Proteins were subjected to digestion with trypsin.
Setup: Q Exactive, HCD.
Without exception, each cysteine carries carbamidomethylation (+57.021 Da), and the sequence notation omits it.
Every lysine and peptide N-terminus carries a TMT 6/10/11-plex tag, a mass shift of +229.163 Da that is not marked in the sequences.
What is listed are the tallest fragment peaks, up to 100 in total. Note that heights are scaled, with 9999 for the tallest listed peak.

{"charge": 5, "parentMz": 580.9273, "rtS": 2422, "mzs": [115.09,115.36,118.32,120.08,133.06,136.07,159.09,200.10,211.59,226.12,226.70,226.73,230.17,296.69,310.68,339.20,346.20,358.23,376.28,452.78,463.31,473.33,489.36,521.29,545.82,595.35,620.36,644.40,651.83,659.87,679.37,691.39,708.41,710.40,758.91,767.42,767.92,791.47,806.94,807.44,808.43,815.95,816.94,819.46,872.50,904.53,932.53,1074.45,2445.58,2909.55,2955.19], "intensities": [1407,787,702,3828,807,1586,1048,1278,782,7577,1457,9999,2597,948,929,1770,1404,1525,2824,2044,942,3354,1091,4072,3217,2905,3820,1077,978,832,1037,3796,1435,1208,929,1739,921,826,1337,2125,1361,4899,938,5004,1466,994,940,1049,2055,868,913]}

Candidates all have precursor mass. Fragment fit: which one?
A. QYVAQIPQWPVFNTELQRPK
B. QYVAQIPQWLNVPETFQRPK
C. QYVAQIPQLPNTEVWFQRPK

Option C. Matched b and y ions per candidate: 9 for A, 11 for B and 17 for C.

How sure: 0.99
Peak identities: imm F 120.08, imm Y 136.07, imm W 159.09, int. AQ 200.10, int. PQ 226.12, intact tag 230.17, int. QIP 339.20, b_1 358.23, y_1 376.28, y_5^2 452.78, y_2 473.33, b_2 521.29, y_6^2 545.82, y_7^2 595.35, b_3 620.36, y_8^2 659.87, b_4 691.39, y_9^2 710.40, y_10-17^2 758.91, y_10^2 767.42, y_10^2 M+1 767.92, y_11-18^2 806.94, y_11-17^2 807.44, y_11^2 815.95, b_5 819.46, y_12^2 872.50, y_5 904.53, b_6 932.53